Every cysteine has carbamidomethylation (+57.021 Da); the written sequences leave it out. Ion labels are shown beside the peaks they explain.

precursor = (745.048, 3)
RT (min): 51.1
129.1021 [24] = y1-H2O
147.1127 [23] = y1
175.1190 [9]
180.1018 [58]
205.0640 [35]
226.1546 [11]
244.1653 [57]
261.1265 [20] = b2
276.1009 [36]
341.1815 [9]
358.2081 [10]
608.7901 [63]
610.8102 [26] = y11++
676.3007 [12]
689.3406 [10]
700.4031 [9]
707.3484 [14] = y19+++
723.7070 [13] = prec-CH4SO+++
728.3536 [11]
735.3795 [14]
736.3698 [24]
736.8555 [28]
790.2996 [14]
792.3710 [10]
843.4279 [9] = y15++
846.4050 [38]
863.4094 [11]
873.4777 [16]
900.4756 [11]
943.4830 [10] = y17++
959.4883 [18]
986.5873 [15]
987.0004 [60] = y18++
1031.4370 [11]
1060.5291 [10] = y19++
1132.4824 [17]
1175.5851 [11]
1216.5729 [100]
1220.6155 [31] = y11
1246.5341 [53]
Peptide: IM(+15.99)SSLEAKHPGESEYLQAVK
ID confidence: fairly high
Calculated mass: 2232.1096 Da
Bond coverage: 6 of 19
Stretches of unproven order: S4-L5, E6-H9, P10-V19

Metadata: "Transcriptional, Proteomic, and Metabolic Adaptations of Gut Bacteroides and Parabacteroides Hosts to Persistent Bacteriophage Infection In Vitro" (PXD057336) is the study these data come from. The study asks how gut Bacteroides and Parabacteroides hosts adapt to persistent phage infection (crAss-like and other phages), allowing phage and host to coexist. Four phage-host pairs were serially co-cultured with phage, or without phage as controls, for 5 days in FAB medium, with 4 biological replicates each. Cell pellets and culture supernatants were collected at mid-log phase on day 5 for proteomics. Protein digestion was performed with trypsin. Instrument = Orbitrap Exploris 480; fragmentation = HCD.